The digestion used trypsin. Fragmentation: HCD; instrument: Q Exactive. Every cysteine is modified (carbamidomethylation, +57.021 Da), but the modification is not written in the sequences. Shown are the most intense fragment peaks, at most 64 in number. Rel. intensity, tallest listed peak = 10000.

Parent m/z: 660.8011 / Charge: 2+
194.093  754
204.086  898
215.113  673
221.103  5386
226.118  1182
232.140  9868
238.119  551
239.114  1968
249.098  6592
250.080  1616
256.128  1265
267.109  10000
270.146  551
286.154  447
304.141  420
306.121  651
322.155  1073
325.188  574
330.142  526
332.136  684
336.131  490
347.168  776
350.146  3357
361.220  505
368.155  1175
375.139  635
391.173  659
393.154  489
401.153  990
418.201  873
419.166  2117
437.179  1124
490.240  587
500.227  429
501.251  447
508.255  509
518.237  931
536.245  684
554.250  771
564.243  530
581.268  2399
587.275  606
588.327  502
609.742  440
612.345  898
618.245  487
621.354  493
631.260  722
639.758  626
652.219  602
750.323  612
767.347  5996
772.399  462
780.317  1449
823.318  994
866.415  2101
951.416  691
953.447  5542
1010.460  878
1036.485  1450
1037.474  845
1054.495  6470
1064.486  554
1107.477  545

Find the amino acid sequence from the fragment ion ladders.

The precursor sits at m/z 660.8011 with charge 2+, so the neutral mass is 1319.588 Da.

y ladder from the C-terminus, baseline water + proton = 19.018:
y2 232.140: +213.122 = a gap, perhaps G + R, or N + V
y3 347.168: +115.028 = D
y4 418.201: +71.033 = A
y5 581.268: +163.067 = Y
y6 767.347: +186.079 = W
y7 866.415: +99.068 = V
y8 953.447: +87.032 = S
y9 1054.495: +101.048 = T
Step from the final y ion to the whole peptide (MH+): 266.10 = a gap, perhaps E + H

Starting from a proton (1.007), the b series reads from the N-terminus:
b2 267.109: +266.102 = a gap, perhaps E + H
b3 368.155: +101.046 = T

Reading, N- to C-terminus: (266.102 Da)TSVWYAD(213.122 Da) (unresolved stretches are given as masses).

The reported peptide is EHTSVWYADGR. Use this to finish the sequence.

- EH: calculated 266.102, observed 266.102
- GR: calculated 213.123, observed 213.122
Peptide mass: 1319.589 Da (calculated).

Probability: 0.99
Peak assignments:
267.109  b2
232.140  y2
249.098  b2-H2O
1054.495  y9
767.347  y6
953.447  y8
350.146  b3-H2O
581.268  y5
866.415  y7
239.114  a2
1036.485  y9-H2O
368.155  b3
437.179  b4-H2O
418.201  y4
1037.474  y9-NH3
347.168  y3
536.245  b5-H2O
215.113  y2-NH3
750.323  y6-NH3
587.275  y10-H2O++
564.243  y5-NH3
330.142  y3-NH3
286.154  VW internal